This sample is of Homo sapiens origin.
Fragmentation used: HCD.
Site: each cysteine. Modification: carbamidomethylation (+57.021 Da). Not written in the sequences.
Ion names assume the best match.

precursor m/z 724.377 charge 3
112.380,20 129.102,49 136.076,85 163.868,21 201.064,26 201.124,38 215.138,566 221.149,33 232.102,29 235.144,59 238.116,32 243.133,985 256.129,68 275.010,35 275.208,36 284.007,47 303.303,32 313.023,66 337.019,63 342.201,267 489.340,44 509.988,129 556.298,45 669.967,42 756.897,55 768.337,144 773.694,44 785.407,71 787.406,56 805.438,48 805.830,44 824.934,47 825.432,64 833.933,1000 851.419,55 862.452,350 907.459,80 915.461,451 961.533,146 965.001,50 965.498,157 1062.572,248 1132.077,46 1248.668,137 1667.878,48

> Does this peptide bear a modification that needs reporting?
No reportable modification.

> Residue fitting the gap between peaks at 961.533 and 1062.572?
A residue mass of 101.048, that of threonine (T), matches the observed gap of 101.039.

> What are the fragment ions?
275.208 y2+ +KK, 489.340 y4+ +LT, 805.438 y7+ +SND, 862.452 y8+ +G, 961.533 y9+ +V, 1062.572 y10+ +T, 1248.668 y12+ +SV, 756.897 y14++ +TY, 785.407 y15++ +G, 833.933 y16++ +P, 915.461 y17++ +Y, 965.001 y18++ +V, 243.133 b2+ +IE, 342.201 b3+ +V, 129.102 y1-H2O+, 824.934 y16-H2O++, 825.432 y16-NH3++, 215.138 a2+, 201.124 internal VT, 238.116 internal PGT-H2O, 256.129 internal PGT, 136.076 imm Y

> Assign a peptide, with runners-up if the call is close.
1. IEVYPGTYSVTVGSNDLTKK	near certain, 99%

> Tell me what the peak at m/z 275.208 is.
You are looking at y2+ at m/z 275.208, which corresponds to the last 2 residues (KK), charge 1+.

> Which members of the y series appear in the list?
y2, y4, y7, y8, y9, y10, y12, y14, y15, y16, y17 and y18.